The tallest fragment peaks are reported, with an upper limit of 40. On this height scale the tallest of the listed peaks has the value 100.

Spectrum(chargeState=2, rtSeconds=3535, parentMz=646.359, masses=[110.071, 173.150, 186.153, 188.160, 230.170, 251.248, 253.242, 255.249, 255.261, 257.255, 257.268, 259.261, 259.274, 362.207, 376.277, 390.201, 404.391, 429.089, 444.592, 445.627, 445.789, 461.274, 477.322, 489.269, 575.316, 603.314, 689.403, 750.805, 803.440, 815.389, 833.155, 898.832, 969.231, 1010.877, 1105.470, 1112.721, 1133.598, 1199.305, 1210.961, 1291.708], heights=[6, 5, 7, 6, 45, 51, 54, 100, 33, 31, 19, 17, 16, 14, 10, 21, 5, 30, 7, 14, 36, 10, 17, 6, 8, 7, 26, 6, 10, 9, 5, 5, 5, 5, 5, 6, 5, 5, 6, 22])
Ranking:
1. [TMT6plex]-C[Carbamidomethyl]VNPDTK[TMT6plex] (0.99)
Explained intensity: 29%
Bonds covered: 5 of 6
From protein: Ribosome maturation protein SBDS (A0A3Q2C6H3)
Taxon: Cyprinodon variegatus
Order not shown by the fragments: P4-D5
Matched peaks: 376.277 is y1, 477.322 is y2, 689.403 is y4, 803.440 is y5, 390.201 is b1, 489.269 is b2, 603.314 is b3, 815.389 is b5, 362.207 is a1, 461.274 is a2, 575.316 is a3, 1291.708 is precursor, 230.170 is cleaved tag

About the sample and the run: The biological source of the sample is Cyprinodon variegatus. The sample: run type: fraction series; material: liver; sex: male; TMT mix: 5 ethinyl estradiol 100 ng/L pools and 5 solvent control (DMSO) pools; time: 7 days exposure. Digestion protease: trypsin. MS used: LTQ Orbitrap Elite.